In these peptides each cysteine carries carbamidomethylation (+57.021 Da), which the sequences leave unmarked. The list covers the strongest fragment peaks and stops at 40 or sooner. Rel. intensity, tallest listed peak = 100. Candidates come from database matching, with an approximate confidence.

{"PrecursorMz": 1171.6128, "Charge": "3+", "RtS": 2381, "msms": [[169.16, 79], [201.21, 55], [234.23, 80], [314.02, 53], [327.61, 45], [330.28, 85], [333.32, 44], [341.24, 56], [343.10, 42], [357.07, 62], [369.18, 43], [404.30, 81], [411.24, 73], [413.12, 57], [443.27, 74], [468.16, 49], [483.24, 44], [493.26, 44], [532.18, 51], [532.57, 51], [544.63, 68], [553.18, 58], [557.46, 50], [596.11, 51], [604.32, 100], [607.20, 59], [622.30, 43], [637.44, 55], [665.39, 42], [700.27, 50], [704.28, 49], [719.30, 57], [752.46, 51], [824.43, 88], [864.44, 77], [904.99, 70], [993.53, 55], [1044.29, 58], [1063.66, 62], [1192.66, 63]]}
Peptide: TVELASPALEAAAPAISNTVSDVLESTGVDLSAVSK - 90%
Molecular formula: C151H254N38O57
Monoisotopic mass: 3511.8145 Da
Matched intensity: 32%
Backbone bonds with an ion: 10 of 35
Observed mass: 3511.817 Da
Order not shown by the fragments: T1-V2, A5-L24, S26-V29, L31-S32, S35-K36
Peak identities:
  201.21 b2
  234.23 y2
  330.28 b3
  333.32 y3
  404.30 y4
  443.27 b4
  604.32 y6
  719.30 y7
  993.53 b10-H2O
  1063.66 y11
  1192.66 y12

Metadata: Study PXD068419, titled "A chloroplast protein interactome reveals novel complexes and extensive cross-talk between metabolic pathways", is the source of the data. The sample comes from Chlamydomonas reinhardtii. Affinity purification-mass spectrometry of Venus-3xFLAG-tagged chloroplast proteins in Chlamydomonas reinhardtii was used to map chloroplast protein-protein interactions. Each tagged bait line was purified twice from independently grown cultures, and co-purifying proteins were identified by LC-MS/MS. Digested with trypsin. Acquired on Orbitrap Fusion Lumos. Fragments were measured at unit resolution, so match them within 0.5 m/z.